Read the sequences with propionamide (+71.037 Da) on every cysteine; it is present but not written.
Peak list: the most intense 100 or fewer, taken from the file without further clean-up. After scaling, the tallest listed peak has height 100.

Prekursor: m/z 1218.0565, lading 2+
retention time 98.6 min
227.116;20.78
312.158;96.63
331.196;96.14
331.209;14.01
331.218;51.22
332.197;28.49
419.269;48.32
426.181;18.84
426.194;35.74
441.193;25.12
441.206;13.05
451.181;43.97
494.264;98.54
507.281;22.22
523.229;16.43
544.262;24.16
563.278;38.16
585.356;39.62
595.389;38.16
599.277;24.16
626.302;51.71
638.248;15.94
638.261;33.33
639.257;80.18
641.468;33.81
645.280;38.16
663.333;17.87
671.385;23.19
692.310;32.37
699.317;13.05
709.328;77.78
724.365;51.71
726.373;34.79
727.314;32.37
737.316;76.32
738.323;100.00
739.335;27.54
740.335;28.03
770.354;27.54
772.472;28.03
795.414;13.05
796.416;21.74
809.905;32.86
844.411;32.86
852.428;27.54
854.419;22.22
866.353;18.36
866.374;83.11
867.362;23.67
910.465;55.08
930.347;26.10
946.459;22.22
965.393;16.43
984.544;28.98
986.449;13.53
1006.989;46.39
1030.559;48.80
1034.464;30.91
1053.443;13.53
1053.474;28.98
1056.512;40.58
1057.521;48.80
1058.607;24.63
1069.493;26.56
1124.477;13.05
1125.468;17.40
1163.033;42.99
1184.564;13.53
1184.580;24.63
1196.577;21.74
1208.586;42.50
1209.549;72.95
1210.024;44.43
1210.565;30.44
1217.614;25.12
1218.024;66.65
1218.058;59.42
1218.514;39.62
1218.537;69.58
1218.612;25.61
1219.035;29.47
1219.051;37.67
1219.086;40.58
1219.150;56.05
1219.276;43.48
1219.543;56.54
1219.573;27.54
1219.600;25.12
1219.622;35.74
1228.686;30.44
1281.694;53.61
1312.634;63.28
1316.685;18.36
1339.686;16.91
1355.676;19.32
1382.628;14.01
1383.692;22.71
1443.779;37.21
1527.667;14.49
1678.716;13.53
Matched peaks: 331.196 [y3 +PSK]; 494.264 [y4 +Y]; 724.365 [y6 +VM]; 795.414 [y7 +A]; 852.428 [y8 +G]; 1056.512 [y10 +FG]; 1184.580 [y11 +Q]; 1312.634 [y12 +Q]; 1383.692 [y13 +A]; 1069.493 [y19^2]; 426.181 [b3 +[Gln->pyro-Glu]-QWQ]; 523.229 [b4 +P]; 638.261 [b5 +D]; 737.316 [b6 +V]; 866.374 [b7 +E]; 709.328 [a6]; 1209.549 [precursor-NH3^2]; 1218.058 [precursor^2]; 332.197 [y3 iso1]; 1057.521 [y10 iso1]
Top hit: [Gln->pyro-Glu]-QWQPDVEWAQQFGGAVMYPSK 99%
Calculated mass: 2434.1052 Da; Precursor error: -2.8 ppm; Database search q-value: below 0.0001; Observed mass: 2434.098 Da

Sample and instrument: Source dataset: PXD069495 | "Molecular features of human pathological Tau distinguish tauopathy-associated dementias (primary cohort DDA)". The analysed material came from Homo sapiens. Experimental condition: material: cerebral cortex; clinical group: chronic traumatic encephalopathy; extract: sarkosyl-insoluble fraction. Digestion enzyme: trypsin. The experiment used timsTOF Pro as its mass spectrometer.